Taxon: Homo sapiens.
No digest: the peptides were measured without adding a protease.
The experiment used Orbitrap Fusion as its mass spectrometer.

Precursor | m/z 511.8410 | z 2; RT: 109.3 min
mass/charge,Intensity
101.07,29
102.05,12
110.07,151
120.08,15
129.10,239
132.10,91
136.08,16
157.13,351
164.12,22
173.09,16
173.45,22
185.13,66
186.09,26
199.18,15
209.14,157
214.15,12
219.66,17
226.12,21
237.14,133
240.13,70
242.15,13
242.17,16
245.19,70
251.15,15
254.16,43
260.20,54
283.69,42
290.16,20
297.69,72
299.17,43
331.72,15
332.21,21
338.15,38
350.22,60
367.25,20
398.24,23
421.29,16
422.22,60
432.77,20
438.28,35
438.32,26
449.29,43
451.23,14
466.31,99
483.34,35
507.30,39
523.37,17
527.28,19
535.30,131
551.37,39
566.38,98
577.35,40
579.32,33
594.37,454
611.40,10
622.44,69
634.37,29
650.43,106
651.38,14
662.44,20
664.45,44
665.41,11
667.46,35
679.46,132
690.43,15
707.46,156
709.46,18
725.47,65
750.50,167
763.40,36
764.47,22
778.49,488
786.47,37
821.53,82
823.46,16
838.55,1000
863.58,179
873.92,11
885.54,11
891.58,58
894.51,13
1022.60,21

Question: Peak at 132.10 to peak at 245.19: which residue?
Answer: For a gap of 113.09, the match is leucine or isoleucine (L/I), with residue mass 113.08.

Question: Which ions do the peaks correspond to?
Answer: imm. Q 101.07, y1+ 132.10, a2+ 157.13, b2+ 185.13, y2+ 245.19, int(IPR) 367.25, b4+ 438.28, int(PRLV) 466.31, a5+ 523.37, b5+ 551.37, int(PRLVQ) 594.37, a6+ 622.44, b6+ 650.43, int(PRLVQL) 707.46, a7+ 750.50, b7+ 778.49, y7-NH3+ 821.53, y7+ 838.55, a8+ 863.58, b8+ 891.58

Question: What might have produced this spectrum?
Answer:
#1 AIPRLVQLL, 0.99
Another precursor seems to contribute: HVANIVEKL/2 at m/z 511.80, with b2+ 237.14, y2+ 260.20, b4+ 422.22, b5+ 535.30, b6+ 634.37, y7+ 786.47, y8+ 885.54